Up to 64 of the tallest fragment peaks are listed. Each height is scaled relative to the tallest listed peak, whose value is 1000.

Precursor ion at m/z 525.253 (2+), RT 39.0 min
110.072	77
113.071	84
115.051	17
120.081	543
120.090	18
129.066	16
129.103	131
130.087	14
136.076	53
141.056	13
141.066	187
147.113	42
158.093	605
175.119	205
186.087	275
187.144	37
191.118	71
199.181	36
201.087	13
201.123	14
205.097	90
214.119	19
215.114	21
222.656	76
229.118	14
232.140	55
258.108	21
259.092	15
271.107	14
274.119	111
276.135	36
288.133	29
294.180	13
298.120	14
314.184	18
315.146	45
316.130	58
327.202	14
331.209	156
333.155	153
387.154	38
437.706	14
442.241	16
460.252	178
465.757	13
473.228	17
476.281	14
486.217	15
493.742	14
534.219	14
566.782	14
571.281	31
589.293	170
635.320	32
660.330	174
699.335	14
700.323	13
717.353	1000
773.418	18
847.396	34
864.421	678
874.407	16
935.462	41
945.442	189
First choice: NAFGAEEVGR - 0.99
Intensity explained: 76% | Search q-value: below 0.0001 | Protein: Glyoxalase At5g48480-like N-terminal domain-containing protein (A0A3Q7GQY3) | Precursor neutral mass: 1048.491 Da
Annotation:
110.072	77 unknown
113.071	84 unknown
115.051	17 unknown
120.081	543 Imm-F
120.090	18 unknown
129.066	16 internal GA
129.103	131 unknown
130.087	14 unknown
136.076	53 unknown
141.056	13 unknown
141.066	187 unknown
147.113	42 unknown
158.093	605 a2
175.119	205 y1
186.087	275 b2
187.144	37 unknown
191.118	71 unknown
199.181	36 unknown
201.087	13 internal AE
201.123	14 internal EV-CO
205.097	90 internal FG
214.119	19 unknown
215.114	21 y2-NH3
222.656	76 unknown
229.118	14 internal EV
232.140	55 y2
258.108	21 internal GAE
259.092	15 internal EE
271.107	14 unknown
274.119	111 unknown
276.135	36 internal AFG
288.133	29 unknown
294.180	13 unknown
298.120	14 unknown
314.184	18 y3-NH3
315.146	45 b3-H2O
316.130	58 b3-NH3
327.202	14 unknown
331.209	156 y3
333.155	153 b3
387.154	38 internal GAEE
437.706	14 unknown
442.241	16 y4-H2O
460.252	178 y4
465.757	13 unknown
473.228	17 unknown
476.281	14 unknown
486.217	15 unknown
493.742	14 unknown
534.219	14 unknown
566.782	14 unknown
571.281	31 y5-H2O
589.293	170 y5
635.320	32 unknown
660.330	174 y6
699.335	14 unknown
700.323	13 y7-NH3
717.353	1000 y7
773.418	18 unknown
847.396	34 y8-NH3
864.421	678 y8
874.407	16 unknown
935.462	41 y9
945.442	189 unknown

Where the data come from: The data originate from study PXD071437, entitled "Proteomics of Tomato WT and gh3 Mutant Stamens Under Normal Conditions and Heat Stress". This one is from Solanum lycopersicum. Sample details: strain: Micro-Tom; material: stamens from 10 mm floral buds. Digestion was done with trypsin. Spectra were acquired on Q Exactive.